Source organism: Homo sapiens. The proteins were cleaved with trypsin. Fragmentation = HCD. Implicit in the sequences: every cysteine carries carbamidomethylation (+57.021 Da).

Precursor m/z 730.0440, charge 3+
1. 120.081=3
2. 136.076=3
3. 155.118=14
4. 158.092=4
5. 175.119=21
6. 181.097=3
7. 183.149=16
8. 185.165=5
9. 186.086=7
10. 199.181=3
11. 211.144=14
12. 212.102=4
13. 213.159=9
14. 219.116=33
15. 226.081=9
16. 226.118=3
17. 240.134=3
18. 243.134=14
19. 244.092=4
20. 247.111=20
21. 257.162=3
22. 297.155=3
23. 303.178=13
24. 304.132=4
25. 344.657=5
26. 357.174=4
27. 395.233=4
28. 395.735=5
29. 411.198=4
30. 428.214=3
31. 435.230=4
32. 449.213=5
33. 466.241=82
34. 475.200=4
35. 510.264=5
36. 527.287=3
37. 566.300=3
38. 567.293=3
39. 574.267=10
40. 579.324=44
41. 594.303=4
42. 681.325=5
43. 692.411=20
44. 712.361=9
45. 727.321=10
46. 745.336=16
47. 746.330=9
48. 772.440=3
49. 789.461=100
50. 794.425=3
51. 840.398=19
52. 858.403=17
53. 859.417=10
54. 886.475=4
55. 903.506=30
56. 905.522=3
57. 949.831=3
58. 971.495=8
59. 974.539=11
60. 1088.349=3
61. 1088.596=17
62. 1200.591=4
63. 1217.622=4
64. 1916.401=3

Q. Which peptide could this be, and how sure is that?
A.
* M(ox)VGGGGVGGGLLENANPLIYQR [0.99]

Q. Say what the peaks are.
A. 789.461 (y6+) | 466.241 (y3+) | 579.324 (y4+) | 219.116 (a2+) | 903.506 (y7+) | 175.119 (y1+) | 692.411 (y5+) | 247.111 (b2+) | 840.398 (b11-H2O+) | 858.403 (b11+) | 1088.596 (y9+) | 745.336 (b10+) | 183.149 (int PL-CO) | 211.144 (int PL) | 243.134 (int LE) | 303.178 (y2+) | 974.539 (y8+) | 574.267 (b7+) | 727.321 (b10-H2O+) | 226.081 (int EN-H2O) | 971.495 (b12+) | 186.086 (int NA) | 449.213 (y3-NH3+) | 510.264 (b7-CH4SO+) | 158.092 (y1-NH3+) | 395.233 (y6++) | 475.200 (b6+) | 1217.622 (y10+) | 304.132 (b3+) | 357.174 (int LEN) | 212.102 (int NP) | 244.092 (int EN) | 1200.591 (y10-NH3+) | 886.475 (y7-NH3+) | 411.198 (b6-CH4SO+) | 428.214 (int LENA) | 136.076 (Y immonium) | 772.440 (y6-NH3+) | 240.134 (b3-CH4SO+) | 297.155 (b4-CH4SO+)

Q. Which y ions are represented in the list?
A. y1, y2, y3, y4, y5, y6, y7, y8, y9 and y10.

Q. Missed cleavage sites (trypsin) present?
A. No.

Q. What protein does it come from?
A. Cytosolic iron-sulfur assembly component 2B (CIAO2B, Q9Y3D0), residues 1 to 22.